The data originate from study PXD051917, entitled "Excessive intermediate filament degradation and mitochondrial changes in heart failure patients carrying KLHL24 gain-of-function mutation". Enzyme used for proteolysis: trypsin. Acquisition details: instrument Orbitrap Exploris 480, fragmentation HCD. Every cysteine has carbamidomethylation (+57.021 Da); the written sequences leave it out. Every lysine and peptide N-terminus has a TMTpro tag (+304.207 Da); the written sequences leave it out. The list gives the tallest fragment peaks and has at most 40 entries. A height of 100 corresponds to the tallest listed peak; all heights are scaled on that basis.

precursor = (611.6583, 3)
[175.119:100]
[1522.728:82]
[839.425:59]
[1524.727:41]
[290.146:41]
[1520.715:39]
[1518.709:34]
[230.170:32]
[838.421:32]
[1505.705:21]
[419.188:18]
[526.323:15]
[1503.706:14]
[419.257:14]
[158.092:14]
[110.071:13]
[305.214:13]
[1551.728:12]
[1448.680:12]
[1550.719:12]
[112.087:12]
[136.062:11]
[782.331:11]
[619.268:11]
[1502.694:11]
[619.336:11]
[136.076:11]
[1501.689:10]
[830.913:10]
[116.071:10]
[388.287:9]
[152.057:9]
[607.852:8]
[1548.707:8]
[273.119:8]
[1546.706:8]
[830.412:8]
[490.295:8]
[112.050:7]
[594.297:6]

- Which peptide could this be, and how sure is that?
  NAEKYAEEDR - 0.99

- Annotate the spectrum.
  y(1): 175.119
y(2): 290.146
y(3): 419.188
y(5): 619.268
y(6): 782.331
b(1): 419.257
b(2): 490.295
b(3): 619.336
b(4)^2+: 526.323
b(5)^2+: 607.852
y(1)-NH3: 158.092
y(2)-NH3: 273.119
imm R-NH3: 112.087
imm Y: 136.076
cleaved tag: 305.214